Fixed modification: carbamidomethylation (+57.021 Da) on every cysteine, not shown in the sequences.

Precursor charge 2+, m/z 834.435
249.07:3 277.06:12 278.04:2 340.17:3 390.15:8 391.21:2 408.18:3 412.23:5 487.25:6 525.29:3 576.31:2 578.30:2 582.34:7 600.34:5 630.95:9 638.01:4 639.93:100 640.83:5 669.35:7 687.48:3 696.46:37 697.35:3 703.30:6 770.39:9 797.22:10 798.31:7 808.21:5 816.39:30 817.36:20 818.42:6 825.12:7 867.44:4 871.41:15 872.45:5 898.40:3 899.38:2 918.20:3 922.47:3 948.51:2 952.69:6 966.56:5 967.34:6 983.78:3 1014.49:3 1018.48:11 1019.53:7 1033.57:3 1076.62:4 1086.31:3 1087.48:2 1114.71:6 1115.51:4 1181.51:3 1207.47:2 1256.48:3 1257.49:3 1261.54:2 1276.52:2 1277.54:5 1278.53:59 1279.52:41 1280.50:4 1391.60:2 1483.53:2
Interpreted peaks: 249.07: a2; 277.06: b2; 390.15: b3; 391.21: b3 iso1; 412.23: y3; 487.25: b4; 525.29: y4; 582.34: y5; 630.95: y11-H2O++; 639.93: y11++; 669.35: y6; 696.46: y12++; 770.39: y7; 797.22: b6; 798.31: b6 iso1; 871.41: y8; 872.45: y8 iso1; 898.40: b7; 899.38: b7 iso1; 1018.48: y9; 1019.53: y9 iso1; 1086.31: b9; 1087.48: b9 iso1; 1181.51: y10; 1256.48: b11; 1257.49: b11 iso1; 1261.54: y11-NH3; 1278.53: y11; 1279.52: y11 iso1
Possible peptides: {"FEIPYFTTSGIQVR(+10)": "99%"}
Calculated mass: 1666.8594 Da
Intensity explained: 69%
Cleavages seen: 10 of 13
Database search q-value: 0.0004
Source protein: AP-1 complex subunit mu-1 (AP1M1, Q9BXS5)
Residues: 380-393

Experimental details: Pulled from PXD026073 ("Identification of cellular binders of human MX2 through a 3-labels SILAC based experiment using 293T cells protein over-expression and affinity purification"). Derived from Homo sapiens. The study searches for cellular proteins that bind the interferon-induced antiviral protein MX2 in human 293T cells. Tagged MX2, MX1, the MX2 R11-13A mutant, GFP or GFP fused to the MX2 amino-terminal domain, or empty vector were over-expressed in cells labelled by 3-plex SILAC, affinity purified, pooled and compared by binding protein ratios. Conditions of this sample: strain: 293T; material: cell lysate; extract: streptavidin affinity purification. Digestion protease: trypsin. Note that the instrument was LTQ Orbitrap Velos. Fragment m/z values are accurate only to about 0.5.